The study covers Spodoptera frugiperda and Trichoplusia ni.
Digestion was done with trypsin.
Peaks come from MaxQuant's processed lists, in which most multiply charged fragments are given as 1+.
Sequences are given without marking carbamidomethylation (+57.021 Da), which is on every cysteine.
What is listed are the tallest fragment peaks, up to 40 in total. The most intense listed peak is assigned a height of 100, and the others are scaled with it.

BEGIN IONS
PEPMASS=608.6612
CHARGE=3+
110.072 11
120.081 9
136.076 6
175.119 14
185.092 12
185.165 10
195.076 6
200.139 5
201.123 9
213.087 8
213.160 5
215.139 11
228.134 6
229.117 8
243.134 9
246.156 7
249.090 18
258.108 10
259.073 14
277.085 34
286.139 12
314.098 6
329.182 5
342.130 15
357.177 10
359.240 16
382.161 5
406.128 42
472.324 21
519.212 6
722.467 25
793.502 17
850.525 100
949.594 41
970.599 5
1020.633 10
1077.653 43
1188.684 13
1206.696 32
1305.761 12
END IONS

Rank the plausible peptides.
#1 M[Oxidation]EEIVEGAVGALHILAR, probability 99%

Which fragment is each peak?
m/z 110.072: imm(H)
m/z 175.119: y1+
m/z 185.165: internal IV-CO
m/z 201.123: internal VE-CO
m/z 213.087: b2-CH4SO+
m/z 213.160: internal IV
m/z 215.139: internal EI-CO
m/z 228.134: internal GAV
m/z 229.117: internal VE
m/z 243.134: internal EI
m/z 246.156: y2+
m/z 249.090: a2+
m/z 258.108: internal EGA
m/z 259.073: b2-H2O+
m/z 277.085: b2+
m/z 286.139: internal VEG
m/z 342.130: b3-CH4SO+
m/z 357.177: internal VEGA
m/z 359.240: y3+
m/z 406.128: b3+
m/z 472.324: y4+
m/z 519.212: b4+
m/z 722.467: y6+
m/z 793.502: y7+
m/z 850.525: y8+
m/z 949.594: y9+
m/z 1020.633: y10+
m/z 1077.653: y11+
m/z 1188.684: y12-H2O+
m/z 1206.696: y12+
m/z 1305.761: y13+

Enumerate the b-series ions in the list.
b2, b3 and b4.

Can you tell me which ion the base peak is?
The peak at m/z 850.525 is assigned to y8+, which represents the last 8 residues (GALHILAR), charge 1+.